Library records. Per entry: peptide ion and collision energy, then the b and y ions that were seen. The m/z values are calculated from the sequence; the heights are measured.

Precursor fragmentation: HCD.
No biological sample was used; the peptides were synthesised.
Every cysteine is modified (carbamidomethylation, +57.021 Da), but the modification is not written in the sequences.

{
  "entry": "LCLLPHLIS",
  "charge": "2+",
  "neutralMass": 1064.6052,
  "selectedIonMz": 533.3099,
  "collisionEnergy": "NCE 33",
  "ions": [[110.0706, 140, "imm H"], [219.1339, 80, "y2"], [274.1220, 999, "b2"], [367.7045, 589, "b6^2"], [387.2061, 350, "b3"], [424.2466, 130, "b7^2"], [469.2769, 250, "y4"], [476.7679, 70, "y8^2"], [566.3297, 999, "y5"], [679.4138, 300, "y6"], [734.4018, 400, "b6"], [792.4978, 210, "y7"], [847.4858, 220, "b7"], [952.5284, 200, "y8"]]
}

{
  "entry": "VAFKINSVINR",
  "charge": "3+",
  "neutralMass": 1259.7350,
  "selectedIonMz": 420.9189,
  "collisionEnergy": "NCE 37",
  "ions": [[171.1128, 180, "b2"], [175.1190, 430, "y1"], [289.1619, 170, "y2"], [402.2459, 509, "y3"], [472.2878, 120, "y8^2"], [501.3144, 160, "y4"], [559.3602, 60, "b5"], [588.3464, 310, "y5"], [702.3893, 999, "y6"], [815.4734, 999, "y7"], [943.5684, 170, "y8"]]
}

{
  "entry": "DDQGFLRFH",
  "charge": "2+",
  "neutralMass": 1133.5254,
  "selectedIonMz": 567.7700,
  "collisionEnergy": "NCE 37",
  "ions": [[156.0768, 999, "y1"], [231.0612, 450, "b2"], [286.6688, 40, "y4^2"], [303.1452, 250, "y2"], [359.1198, 90, "b3"], [360.2030, 50, "y5^2"], [388.7137, 50, "y6^2"], [416.1412, 140, "b4"], [452.7430, 40, "y7^2"], [459.2463, 330, "y3"], [510.2565, 30, "y8^2"], [563.2096, 20, "b5"], [572.3303, 440, "y4"], [719.3987, 290, "y5"], [776.4202, 979, "y6"], [832.3948, 110, "b7"], [904.4788, 110, "y7"], [979.4632, 20, "b8"]]
}

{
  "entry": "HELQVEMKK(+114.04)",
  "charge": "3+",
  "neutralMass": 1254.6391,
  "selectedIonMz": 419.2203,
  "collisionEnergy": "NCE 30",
  "ions": [[254.6293, 190, "b4^2"], [261.1557, 120, "y1"], [267.1088, 549, "b2"], [380.1928, 500, "b3"], [389.2507, 110, "y2"], [508.2514, 999, "b4"], [520.2912, 190, "y3"], [607.3198, 300, "b5"], [649.3338, 110, "y4"], [736.3624, 160, "b6"], [748.4022, 40, "y5"], [867.4029, 80, "b7"]]
}

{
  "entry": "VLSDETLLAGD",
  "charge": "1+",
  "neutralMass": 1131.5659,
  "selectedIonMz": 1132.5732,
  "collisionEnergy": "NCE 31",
  "ions": [[213.1598, 385, "b2"], [415.2187, 349, "b4"], [544.2613, 361, "b5"], [645.3090, 975, "b6"], [758.3931, 999, "b7"], [871.4771, 505, "b8"]]
}

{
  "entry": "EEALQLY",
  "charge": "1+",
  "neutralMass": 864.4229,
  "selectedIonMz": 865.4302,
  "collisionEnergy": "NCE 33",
  "ions": [[182.0812, 400, "y1"], [259.0925, 410, "b2"], [295.1652, 70, "y2"], [330.1296, 999, "b3"], [443.2137, 390, "b4"], [571.2722, 230, "b5"]]
}

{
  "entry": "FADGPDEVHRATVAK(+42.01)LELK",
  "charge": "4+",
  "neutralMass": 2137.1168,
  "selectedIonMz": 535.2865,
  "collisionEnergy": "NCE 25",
  "ions": [[147.1128, 20, "y1"], [219.1128, 140, "b2"], [260.1969, 50, "y2"], [583.3282, 120, "y15^3"], [585.8639, 20, "y10^2"], [602.3354, 310, "y16^3"], [640.6777, 999, "y17^3"], [654.3933, 70, "y11^2"], [664.3568, 390, "y18^3"], [672.4291, 20, "y5"], [703.9276, 50, "y12^2"], [743.4662, 20, "y6"], [768.4489, 30, "y13^2"], [825.9623, 20, "y14^2"], [842.5346, 20, "y7"], [874.4887, 20, "y15^2"], [902.9995, 20, "y16^2"]]
}